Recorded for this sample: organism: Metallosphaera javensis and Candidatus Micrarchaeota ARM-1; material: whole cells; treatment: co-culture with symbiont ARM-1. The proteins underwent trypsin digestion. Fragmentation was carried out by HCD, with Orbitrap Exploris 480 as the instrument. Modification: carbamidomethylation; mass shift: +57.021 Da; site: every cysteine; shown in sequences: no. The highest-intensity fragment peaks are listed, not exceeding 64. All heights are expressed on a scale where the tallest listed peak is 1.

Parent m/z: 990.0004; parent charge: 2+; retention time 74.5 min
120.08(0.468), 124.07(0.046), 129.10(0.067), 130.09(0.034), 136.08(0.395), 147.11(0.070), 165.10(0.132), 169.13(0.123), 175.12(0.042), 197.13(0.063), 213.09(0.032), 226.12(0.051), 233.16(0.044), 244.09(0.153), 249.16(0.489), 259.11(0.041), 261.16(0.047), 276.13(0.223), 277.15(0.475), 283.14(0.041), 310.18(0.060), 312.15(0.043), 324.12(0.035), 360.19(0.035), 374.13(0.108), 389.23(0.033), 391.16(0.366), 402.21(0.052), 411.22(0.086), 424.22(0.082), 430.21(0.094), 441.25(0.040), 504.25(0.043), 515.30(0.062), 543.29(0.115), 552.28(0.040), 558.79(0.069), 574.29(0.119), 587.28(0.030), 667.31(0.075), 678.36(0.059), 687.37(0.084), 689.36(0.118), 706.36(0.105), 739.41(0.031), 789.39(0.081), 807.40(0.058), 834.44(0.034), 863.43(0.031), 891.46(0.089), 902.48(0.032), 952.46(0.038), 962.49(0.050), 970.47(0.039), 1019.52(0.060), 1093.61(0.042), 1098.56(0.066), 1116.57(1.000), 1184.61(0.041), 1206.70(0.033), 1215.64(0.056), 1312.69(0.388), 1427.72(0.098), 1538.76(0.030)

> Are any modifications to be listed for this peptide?
Negative.

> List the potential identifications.
YLFQDPVPGAGFLYTYK, 99%

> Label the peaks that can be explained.
1116.57,y_10
249.16,a_2
277.15,b_2
120.08,immonium F
136.08,immonium Y
1312.69,y_12
391.16,int FQD
276.13,int FQ
244.09,int QD
169.13,int PV-CO
574.29,y_4
543.29,int PGAGFL
1427.72,y_13
430.21,int PGAGF
891.46,y_7
411.22,y_3
687.37,y_5
424.22,b_3
667.31,b_5
147.11,y_1
558.79,y_10++
129.10,y_1-H2O
1098.56,y_10-H2O
197.13,int PV
1019.52,y_9
310.18,y_2
1215.64,y_11
226.12,int PGA
962.49,y_8
261.16,int LF
233.16,int LF-CO
504.25,int LFQD
312.15,int DPV
283.14,int PGAG
552.28,b_4
130.09,y_1-NH3
834.44,y_6
213.09,int DP
863.43,b_7
1538.76,y_14-NH3

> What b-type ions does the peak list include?
b2, b3, b4, b5 and b7.